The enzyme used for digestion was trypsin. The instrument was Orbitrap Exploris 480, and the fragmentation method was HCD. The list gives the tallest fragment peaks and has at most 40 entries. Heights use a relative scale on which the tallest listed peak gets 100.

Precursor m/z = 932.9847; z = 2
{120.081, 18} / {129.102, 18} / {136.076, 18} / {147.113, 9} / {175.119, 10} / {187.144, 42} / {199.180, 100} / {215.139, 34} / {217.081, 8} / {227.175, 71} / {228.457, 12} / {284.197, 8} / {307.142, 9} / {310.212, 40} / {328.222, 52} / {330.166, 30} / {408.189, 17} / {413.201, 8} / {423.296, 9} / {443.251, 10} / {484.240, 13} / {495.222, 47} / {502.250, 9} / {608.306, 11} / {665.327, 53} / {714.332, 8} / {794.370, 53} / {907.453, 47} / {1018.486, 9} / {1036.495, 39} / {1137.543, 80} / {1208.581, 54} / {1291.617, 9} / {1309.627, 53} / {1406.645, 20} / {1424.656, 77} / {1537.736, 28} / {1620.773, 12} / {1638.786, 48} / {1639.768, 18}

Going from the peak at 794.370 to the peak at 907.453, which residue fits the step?
The peaks are 113.083 apart, matching leucine or isoleucine (L/I) with residue mass 113.084.

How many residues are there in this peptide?
Its length is 18 residues.

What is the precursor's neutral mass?
The m/z less the proton mass (1.00728), all multiplied by 2, is 1863.955 Da.

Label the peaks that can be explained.
| m/z | ion |
|---|---|
| 129.102 | y1-H2O |
| 147.113 | y1 |
| 187.144 | internal IT-CO |
| 199.180 | a2 |
| 215.139 | internal IT |
| 217.081 | internal DT |
| 227.175 | b2 |
| 307.142 | y3 |
| 310.212 | b3-H2O |
| 328.222 | b3 |
| 330.166 | internal TLD |
| 408.189 | y4 |
| 423.296 | b4-H2O |
| 443.251 | internal ITLD |
| 495.222 | y5 |
| 608.306 | y6 |
| 665.327 | y7 |
| 794.370 | y8 |
| 907.453 | y9 |
| 1018.486 | y10-H2O |
| 1036.495 | y10 |
| 1137.543 | y11 |
| 1208.581 | y12 |
| 1291.617 | y13-H2O |
| 1309.627 | y13 |
| 1406.645 | y14-H2O |
| 1424.656 | y14 |
| 1537.736 | y15 |
| 1620.773 | y16-H2O |
| 1638.786 | y16 |

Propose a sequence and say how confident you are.
IITLDTATEIEGLSTGCK
P(correct): 0.99

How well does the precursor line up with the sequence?
Against the calculated m/z of 932.9822, the error is +2.6 ppm.

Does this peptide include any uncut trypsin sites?
No site was missed.

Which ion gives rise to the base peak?
Ion: a2. m/z: 199.180. Corresponds to the first 2 residues (II), charge 1+, minus CO.